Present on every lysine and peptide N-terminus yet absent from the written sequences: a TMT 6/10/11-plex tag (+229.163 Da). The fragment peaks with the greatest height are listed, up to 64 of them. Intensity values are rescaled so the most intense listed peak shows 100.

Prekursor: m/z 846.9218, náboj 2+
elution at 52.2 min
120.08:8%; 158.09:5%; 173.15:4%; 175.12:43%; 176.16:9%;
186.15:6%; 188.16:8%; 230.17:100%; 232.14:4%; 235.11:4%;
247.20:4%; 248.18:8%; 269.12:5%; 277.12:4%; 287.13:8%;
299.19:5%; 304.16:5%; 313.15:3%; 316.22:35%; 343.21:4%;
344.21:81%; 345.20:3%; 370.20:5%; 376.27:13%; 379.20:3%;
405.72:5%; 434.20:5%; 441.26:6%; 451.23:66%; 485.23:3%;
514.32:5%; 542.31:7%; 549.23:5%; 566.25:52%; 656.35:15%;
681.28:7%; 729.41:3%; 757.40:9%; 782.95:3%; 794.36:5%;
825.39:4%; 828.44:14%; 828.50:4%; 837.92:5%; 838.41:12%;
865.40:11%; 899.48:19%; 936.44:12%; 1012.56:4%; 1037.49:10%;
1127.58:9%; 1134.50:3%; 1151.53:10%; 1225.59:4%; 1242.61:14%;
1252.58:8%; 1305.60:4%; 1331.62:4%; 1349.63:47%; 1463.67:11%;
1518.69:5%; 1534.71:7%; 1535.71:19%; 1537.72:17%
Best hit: NPTNTAALDDFER (0.99)
PTMs: only the fixed ones
Chemical formula: C69[13C]4H114N19[15N]O26
Explained intensity: 80%
Bond coverage: 12 of 12
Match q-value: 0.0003
Source protein: cAMP-dependent protein kinase catalytic subunit 1 (Pka-C1, P12370)
Species: Drosophila melanogaster
Residues the ladder does not order: none
Peak identities: 175.12 = y1+ | 304.16 = y2+ | 451.23 = y3+ | 566.25 = y4+ | 681.28 = y5+ | 794.36 = y6+ | 865.40 = y7+ | 936.44 = y8+ | 1037.49 = y9+ | 1151.53 = y10+ | 1252.58 = y11+ | 1349.63 = y12+ | 344.21 = b1+ | 441.26 = b2+ | 542.31 = b3+ | 656.35 = b4+ | 757.40 = b5+ | 828.44 = b6+ | 899.48 = b7+ | 1012.56 = b8+ | 1127.58 = b9+ | 1242.61 = b10+ | 158.09 = y1-NH3+ | 287.13 = y2-NH3+ | 434.20 = y3-NH3+ | 549.23 = y4-NH3+ | 1134.50 = y10-NH3+ | 1331.62 = y12-H2O+ | 1225.59 = b10-NH3+ | 316.22 = a1+ | 514.32 = a3+ | 729.41 = a5+ | 837.92 = p-H2O++ | 838.41 = p-NH3++ | 277.12 = FE internal | 313.15 = PTN internal | 485.23 = PTNTA internal | 120.08 = immonium F | 230.17 = cleaved tag

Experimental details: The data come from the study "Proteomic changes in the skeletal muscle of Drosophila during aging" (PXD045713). The material is from Drosophila melanogaster. Sample details: run type: fraction series; strain: w1118; material: thorax (skeletal muscle), male; mixed conditions: age 1 week and 8 weeks; fraction: 3. The digesting enzyme was trypsin. For these measurements the instrument was Orbitrap Fusion and fragmentation was done by HCD.